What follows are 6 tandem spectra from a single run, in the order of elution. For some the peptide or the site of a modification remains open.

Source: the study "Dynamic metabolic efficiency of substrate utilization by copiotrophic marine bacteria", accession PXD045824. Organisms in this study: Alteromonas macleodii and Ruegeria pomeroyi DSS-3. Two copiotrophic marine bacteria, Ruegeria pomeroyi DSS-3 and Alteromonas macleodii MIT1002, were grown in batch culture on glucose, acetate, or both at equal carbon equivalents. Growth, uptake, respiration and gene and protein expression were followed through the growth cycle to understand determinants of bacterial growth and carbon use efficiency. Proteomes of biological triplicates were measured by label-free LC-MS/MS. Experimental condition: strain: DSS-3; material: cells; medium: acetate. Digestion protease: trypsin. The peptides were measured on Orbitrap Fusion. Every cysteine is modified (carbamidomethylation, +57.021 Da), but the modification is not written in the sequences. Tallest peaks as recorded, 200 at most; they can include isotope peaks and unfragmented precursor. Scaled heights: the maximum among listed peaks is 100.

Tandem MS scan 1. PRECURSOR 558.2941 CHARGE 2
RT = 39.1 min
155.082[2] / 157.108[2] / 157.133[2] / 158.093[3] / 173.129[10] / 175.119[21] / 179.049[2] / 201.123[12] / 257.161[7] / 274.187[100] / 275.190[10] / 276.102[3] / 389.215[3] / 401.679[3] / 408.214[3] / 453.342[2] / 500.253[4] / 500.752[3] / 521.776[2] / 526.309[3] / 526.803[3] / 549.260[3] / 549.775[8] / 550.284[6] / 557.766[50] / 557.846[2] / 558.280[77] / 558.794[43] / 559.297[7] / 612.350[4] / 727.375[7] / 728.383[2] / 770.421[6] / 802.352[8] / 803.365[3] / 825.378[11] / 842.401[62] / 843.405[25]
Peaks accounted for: 175.119 -> y1, 274.187 -> y2, 389.215 -> y3, 612.350 -> b6, 727.375 -> b7, 842.401 -> b8, 157.108 -> y1-H2O, 158.093 -> y1-NH3, 257.161 -> y2-NH3, 825.378 -> b8-NH3, 275.190 -> y2 M+1, 728.383 -> b7 M+1, 843.405 -> b8 M+1
Peptide candidates:
  RGVVAEDDVR | 80%

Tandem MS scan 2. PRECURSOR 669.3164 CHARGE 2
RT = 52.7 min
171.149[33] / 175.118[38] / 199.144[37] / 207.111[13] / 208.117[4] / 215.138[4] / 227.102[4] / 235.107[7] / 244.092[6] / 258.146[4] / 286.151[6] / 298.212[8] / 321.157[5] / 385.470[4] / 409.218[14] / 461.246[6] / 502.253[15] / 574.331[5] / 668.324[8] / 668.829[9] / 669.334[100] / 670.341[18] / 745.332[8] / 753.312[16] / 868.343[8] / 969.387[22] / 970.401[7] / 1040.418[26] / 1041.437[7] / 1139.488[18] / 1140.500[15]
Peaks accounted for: 175.118 -> y1, 409.218 -> y3, 753.312 -> y6, 868.343 -> y7, 969.387 -> y8, 1040.418 -> y9, 1139.488 -> y10, 199.144 -> b2, 298.212 -> b3, 321.157 -> y2-NH3, 171.149 -> a2, 207.111 -> internal AY-CO, 235.107 -> internal AY, 1140.500 -> y10 M+1
Peptide candidates:
  VVVATN[+0.9840]NDDAYR | 98%
Error: -5.7 ppm | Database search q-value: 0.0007

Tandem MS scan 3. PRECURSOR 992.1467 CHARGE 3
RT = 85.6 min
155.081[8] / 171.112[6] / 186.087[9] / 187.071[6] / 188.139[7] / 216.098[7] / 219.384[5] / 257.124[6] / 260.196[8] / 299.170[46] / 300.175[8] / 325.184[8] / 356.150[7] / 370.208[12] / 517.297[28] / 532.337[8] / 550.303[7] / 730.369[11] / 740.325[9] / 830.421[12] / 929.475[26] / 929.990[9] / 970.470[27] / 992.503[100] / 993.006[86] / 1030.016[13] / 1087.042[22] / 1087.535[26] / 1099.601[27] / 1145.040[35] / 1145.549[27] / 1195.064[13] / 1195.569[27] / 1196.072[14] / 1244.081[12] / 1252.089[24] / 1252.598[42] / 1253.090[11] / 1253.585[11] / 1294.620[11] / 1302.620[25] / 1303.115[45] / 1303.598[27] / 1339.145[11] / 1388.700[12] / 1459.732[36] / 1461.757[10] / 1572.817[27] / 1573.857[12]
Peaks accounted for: 260.196 -> y2, 517.297 -> y4, 830.421 -> y7, 1099.601 -> y9, 550.303 -> y9++, 1388.700 -> y12, 1459.732 -> y13, 730.369 -> y13++, 1572.817 -> y14, 929.475 -> y17++, 1087.042 -> y20++, 1195.064 -> y22++, 1252.089 -> y23++, 1302.620 -> y24++, 171.112 -> b2, 299.170 -> b3, 370.208 -> b4, 186.087 -> internal GQ, 187.071 -> internal DA, 216.098 -> internal TN, 257.124 -> internal GQA, 300.175 -> b3 M+1, 1087.535 -> y20++ M+1, 1195.569 -> y22++ M+1, 1196.072 -> y22++ M+2, 1252.598 -> y23++ M+1, 1253.090 -> y23++ M+2, 1253.585 -> y23++ M+3, 1303.115 -> y24++ M+1
Peptide candidates:
  LGQATNTDDAEGEVIASSDLRPTDEQIK via the M+1 peak | 98%
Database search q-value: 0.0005

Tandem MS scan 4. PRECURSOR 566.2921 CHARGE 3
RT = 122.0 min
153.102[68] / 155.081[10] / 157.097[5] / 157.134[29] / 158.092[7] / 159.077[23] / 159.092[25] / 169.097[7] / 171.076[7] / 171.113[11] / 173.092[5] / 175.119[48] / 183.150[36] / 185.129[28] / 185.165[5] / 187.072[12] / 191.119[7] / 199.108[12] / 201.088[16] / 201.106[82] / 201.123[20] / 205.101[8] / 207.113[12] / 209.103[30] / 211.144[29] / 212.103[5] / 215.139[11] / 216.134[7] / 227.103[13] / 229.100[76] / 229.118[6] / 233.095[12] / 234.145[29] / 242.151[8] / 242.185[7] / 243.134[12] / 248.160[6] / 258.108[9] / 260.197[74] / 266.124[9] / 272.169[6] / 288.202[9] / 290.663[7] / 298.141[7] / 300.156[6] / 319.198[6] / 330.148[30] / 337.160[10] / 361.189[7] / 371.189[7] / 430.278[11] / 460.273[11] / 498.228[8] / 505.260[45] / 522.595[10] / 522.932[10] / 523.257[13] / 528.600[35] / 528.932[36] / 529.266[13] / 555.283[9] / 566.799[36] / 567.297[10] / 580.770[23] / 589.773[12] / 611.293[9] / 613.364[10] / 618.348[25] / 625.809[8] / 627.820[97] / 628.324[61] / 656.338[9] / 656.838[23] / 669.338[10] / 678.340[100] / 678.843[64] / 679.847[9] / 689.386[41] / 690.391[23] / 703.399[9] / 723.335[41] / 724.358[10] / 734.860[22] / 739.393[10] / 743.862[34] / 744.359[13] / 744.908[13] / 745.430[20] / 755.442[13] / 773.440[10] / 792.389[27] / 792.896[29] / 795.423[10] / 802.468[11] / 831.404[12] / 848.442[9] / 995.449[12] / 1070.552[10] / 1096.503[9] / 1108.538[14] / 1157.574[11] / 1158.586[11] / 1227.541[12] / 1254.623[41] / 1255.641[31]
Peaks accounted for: 260.197 -> y2, 460.273 -> y4, 611.293 -> y5, 795.423 -> y7, 1070.552 -> y10, 1157.574 -> y11, 1254.623 -> y12, 627.820 -> y12++, 678.340 -> y13++, 743.862 -> y14++, 792.389 -> y15++, 211.144 -> b2, 831.404 -> b8, 242.185 -> y2-H2O, 848.442 -> y8-H2O, 669.338 -> y13-H2O++, 734.860 -> y14-H2O++, 183.150 -> a2, 330.148 -> internal PMT, 628.324 -> y12++ M+1, 678.843 -> y13++ M+1, 744.359 -> y14++ M+1, 792.896 -> y15++ M+1, 1158.586 -> y11 M+1
Peptide candidates:
  IPMTPSGFAALEAELK plus a sodium ion in place of a proton (+21.982 Da), site not determined | 90%

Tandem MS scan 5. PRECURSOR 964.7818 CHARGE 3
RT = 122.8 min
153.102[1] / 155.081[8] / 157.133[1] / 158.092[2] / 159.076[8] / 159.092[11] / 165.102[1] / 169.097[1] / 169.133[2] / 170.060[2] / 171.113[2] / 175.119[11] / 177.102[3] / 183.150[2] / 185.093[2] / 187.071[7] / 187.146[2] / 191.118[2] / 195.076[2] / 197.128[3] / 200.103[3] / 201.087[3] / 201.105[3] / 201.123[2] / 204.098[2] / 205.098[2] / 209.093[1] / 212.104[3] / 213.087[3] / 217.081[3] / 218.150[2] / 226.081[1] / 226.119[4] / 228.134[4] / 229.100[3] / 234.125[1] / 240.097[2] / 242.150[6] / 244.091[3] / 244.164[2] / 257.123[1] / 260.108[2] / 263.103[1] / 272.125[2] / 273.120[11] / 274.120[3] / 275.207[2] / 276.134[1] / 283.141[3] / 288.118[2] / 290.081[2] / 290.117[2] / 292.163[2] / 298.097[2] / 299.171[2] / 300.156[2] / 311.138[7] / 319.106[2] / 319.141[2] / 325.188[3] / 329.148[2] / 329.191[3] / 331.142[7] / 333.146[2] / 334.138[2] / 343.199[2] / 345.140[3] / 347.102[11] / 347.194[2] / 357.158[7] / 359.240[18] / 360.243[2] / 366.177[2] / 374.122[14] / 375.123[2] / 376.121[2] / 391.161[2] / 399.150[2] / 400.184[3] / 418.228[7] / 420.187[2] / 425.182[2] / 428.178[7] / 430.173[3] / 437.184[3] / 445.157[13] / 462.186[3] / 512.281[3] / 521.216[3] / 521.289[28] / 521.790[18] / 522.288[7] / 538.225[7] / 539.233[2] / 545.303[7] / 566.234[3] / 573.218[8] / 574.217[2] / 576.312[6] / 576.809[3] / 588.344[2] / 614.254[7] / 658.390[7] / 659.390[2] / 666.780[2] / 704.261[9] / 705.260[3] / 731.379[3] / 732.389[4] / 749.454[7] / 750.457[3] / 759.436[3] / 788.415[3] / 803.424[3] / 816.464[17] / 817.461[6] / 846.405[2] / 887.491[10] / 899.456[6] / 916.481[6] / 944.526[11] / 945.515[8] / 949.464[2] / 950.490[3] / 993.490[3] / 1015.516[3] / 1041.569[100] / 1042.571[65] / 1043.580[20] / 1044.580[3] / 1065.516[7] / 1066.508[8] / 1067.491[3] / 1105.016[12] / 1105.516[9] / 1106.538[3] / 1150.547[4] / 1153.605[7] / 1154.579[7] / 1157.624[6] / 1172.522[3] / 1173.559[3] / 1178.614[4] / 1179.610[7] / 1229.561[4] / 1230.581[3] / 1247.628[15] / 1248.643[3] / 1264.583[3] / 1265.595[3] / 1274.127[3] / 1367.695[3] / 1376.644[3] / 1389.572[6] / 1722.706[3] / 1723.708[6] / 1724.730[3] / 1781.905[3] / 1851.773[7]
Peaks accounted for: 175.119 -> y1, 359.240 -> y3, 545.303 -> y5, 658.390 -> y6, 759.436 -> y7, 816.464 -> y8, 887.491 -> y9, 1041.569 -> y11, 521.289 -> y11++, 187.071 -> b2, 347.102 -> b3, 1389.572 -> b11, 1722.706 -> b14, 158.092 -> y1-NH3, 512.281 -> y11-H2O++, 576.312 -> y12-H2O++, 159.076 -> a2, 319.106 -> a3, 155.081 -> internal PG, 177.102 -> internal GF-CO, 201.105 -> internal PM-CO, 205.098 -> internal GF, 226.119 -> internal QP, 229.100 -> internal PM, 242.150 -> internal QL, 260.108 -> internal MQ, 276.134 -> internal FQ, 283.141 -> internal QPG, 290.081 -> internal EC, 298.097 -> internal HC, 300.156 -> internal LAD, 334.138 -> internal EGF, 343.199 -> internal AGTL, 357.158 -> internal PMQ, 360.243 -> y3 M+1, 521.790 -> y11++ M+1, 522.288 -> y11++ M+2, 576.809 -> y12-H2O++ M+1, 659.390 -> y6 M+1, 817.461 -> y8 M+1, 1042.571 -> y11 M+1, 1043.580 -> y11 M+2, 1044.580 -> y11 M+3, 1723.708 -> b14 M+1
Peptide candidates:
  GECPMQLLHCYEGFQPGAGTLADLAR via the M+1 peak | 98%
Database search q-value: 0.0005

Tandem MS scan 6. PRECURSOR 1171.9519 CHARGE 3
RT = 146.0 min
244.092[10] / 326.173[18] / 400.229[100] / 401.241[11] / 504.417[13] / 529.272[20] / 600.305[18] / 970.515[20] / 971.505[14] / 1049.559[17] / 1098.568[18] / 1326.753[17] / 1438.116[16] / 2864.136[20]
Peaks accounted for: 400.229 -> y3, 529.272 -> y4, 600.305 -> y5, 970.515 -> y8, 1098.568 -> y9, 1049.559 -> b10
Peptide candidates:
  LSVIEEAGHLPTLESPEVVTEALQAWLAEPQR via the M+1 peak | 60%